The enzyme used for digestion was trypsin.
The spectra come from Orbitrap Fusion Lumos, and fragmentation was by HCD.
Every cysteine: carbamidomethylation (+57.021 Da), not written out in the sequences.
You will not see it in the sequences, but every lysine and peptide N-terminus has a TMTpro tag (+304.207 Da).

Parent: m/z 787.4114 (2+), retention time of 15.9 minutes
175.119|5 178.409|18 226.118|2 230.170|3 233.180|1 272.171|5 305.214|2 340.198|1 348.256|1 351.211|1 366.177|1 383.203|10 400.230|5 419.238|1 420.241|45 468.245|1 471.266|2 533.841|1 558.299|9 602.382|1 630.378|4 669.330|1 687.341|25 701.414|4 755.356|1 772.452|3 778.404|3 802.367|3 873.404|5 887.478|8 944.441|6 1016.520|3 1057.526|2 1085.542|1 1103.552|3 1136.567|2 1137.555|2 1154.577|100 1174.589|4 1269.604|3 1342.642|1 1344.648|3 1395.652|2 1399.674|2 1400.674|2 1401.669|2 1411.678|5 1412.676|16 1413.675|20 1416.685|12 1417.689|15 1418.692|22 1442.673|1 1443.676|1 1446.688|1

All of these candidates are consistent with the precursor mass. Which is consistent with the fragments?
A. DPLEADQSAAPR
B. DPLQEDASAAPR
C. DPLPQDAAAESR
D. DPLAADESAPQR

Select D (DPLAADESAPQR). Looking at matched b and y ions, we get 7 for A, 9 for B, 6 for C and 18 for D.

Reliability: 0.99
Interpreted peaks:
1154.577 → y_11
420.241 → b_1
687.341 → y_6
383.203 → y_3-NH3
558.299 → y_5
887.478 → b_6
944.441 → y_9
873.404 → y_8
400.230 → y_3
175.119 → y_1
630.378 → b_3
701.414 → b_4
1174.589 → b_9
802.367 → y_7
1103.552 → b_8
1016.520 → b_7
778.404 → precursor-H2O²⁺
772.452 → b_5
1137.555 → y_11-NH3
226.118 → internal-PQ
1136.567 → y_11-H2O
471.266 → y_4
305.214 → cleaved tag
1057.526 → y_10
468.245 → internal-PLAAD
1085.542 → b_8-H2O
602.382 → a_3
669.330 → y_6-H2O